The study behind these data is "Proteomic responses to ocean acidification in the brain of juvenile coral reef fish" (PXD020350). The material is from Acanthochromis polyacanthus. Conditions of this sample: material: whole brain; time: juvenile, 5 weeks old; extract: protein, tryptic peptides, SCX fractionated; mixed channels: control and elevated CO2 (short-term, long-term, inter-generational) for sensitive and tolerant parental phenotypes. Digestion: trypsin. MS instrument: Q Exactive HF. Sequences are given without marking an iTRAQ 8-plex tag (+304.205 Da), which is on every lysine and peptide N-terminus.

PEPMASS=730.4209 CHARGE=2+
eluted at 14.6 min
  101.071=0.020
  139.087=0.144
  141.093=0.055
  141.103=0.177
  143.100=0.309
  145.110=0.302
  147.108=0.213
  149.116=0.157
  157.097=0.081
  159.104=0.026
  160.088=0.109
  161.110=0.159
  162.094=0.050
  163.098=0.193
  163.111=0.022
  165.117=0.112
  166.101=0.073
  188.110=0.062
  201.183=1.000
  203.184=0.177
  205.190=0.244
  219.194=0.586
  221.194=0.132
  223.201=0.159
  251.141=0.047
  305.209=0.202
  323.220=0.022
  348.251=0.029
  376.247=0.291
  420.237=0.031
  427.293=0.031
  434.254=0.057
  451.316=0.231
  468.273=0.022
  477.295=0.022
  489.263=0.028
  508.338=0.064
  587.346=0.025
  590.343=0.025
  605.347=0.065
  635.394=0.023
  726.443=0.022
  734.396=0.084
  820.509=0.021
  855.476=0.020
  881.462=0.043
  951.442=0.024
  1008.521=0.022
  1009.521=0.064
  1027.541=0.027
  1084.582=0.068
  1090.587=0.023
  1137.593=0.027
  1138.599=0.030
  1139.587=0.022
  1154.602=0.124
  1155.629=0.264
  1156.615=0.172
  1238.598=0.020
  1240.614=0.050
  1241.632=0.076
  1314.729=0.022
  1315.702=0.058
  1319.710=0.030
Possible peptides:
1. ATQEFQK (high)
Mods: only the fixed ones
Precursor error: -1.3 ppm
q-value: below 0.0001
Residues the ladder does not order: none
Fragment matches: {"101.071": "imm Q", "305.209": "intact tag", "348.251": "a(1)", "376.247": "b(1)", "451.316": "y(1)", "477.295": "b(2)", "587.346": "b(3)-H2O", "605.347": "b(3)", "726.443": "y(3)", "734.396": "b(4)", "855.476": "y(4)", "881.462": "b(5)", "1009.521": "b(6)", "1084.582": "y(6)"}